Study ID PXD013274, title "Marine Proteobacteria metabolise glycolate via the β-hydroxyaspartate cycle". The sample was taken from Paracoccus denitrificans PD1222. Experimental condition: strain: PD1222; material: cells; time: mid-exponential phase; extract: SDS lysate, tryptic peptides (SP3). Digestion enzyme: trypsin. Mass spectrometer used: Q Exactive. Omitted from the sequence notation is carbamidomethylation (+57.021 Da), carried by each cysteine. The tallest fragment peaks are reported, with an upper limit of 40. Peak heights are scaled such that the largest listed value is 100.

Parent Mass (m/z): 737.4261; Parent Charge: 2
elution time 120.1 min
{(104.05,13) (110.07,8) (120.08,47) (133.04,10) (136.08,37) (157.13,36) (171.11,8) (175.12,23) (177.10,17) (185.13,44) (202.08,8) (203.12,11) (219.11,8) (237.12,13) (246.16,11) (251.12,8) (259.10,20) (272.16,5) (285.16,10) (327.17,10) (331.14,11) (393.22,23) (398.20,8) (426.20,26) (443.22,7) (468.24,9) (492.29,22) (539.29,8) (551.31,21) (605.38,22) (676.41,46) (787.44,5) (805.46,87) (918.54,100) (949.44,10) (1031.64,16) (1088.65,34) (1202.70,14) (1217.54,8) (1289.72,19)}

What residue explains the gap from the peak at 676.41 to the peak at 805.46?
The residue matching the gap of 129.05 is glutamate (E), residue mass 129.04.

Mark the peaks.
ion	m/z
y1	175.12
y2	246.16
y3	393.22
y4	492.29
y5	605.38
y6	676.41
y7	805.46
y8	918.54
y10	1088.65
y11	1202.70
y12	1289.72
b2	185.13
b3	272.16
b5	443.22
y7-H2O	787.44
b5-NH3	426.20
b6-NH3	539.29
a2	157.13
int. GL	171.11
int. SN	202.08
int. FA	219.11
int. SNG	259.10
int. NGL	285.16
F immonium	120.08

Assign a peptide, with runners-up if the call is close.
LASNGLLEALVFAR [very strong]

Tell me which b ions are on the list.
b2, b3 and b5.